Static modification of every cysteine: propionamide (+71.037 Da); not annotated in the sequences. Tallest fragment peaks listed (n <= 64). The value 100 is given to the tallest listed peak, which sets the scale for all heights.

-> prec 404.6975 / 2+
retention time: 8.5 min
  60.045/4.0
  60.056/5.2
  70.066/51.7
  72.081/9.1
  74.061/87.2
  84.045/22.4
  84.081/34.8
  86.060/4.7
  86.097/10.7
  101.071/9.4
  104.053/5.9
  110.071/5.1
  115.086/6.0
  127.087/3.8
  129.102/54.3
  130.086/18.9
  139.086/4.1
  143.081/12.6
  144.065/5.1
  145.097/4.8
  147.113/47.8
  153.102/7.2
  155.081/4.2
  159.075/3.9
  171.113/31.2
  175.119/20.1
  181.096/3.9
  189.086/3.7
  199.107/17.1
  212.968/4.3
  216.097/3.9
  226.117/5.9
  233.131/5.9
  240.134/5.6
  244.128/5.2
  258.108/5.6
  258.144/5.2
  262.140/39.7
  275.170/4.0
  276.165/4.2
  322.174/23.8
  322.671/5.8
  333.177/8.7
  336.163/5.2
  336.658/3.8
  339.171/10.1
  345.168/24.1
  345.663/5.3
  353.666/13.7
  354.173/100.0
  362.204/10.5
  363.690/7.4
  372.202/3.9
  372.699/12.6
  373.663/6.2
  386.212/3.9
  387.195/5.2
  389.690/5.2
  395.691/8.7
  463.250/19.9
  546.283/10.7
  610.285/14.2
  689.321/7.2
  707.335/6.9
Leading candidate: TPM(ox)TSQK
Conf.: 99%
Modifications: oxidation on M3; Elemental formula: C32H57N9O13S; Theoretical neutral mass: 807.3797 Da; Mass error: +1.0 ppm; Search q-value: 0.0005; Residues whose order the peaks leave open: none
Peak labels:
147.113,y_1
275.170,y_2
362.204,y_3
463.250,y_4
610.285,y_5
707.335,y_6
354.173,y_6 2+
199.107,b_2
129.102,y_1-H2O
130.086,y_1-NH3
258.144,y_2-NH3
546.283,y_5-CH4SO
689.321,y_6-H2O
322.174,y_6-CH4SO 2+
345.168,y_6-H2O 2+
345.663,y_6-NH3 2+
181.096,b_2-H2O
74.061,a_1
171.113,a_2
372.699,precursor-CH4SO 2+
395.691,precursor-H2O 2+
189.086,internal TS
216.097,internal SQ
60.045,imm S
70.066,imm P
84.045,imm Q-NH3
84.081,imm K-NH3
101.071,imm Q
104.053,imm M

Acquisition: Organism(s): Bos taurus. Sample details: strain: German Holstein; material: kidney cortex and medulla; medium: total mixed ration, 15% crude protein. Enzyme: trypsin. The experiment used Q Exactive HF as its mass spectrometer.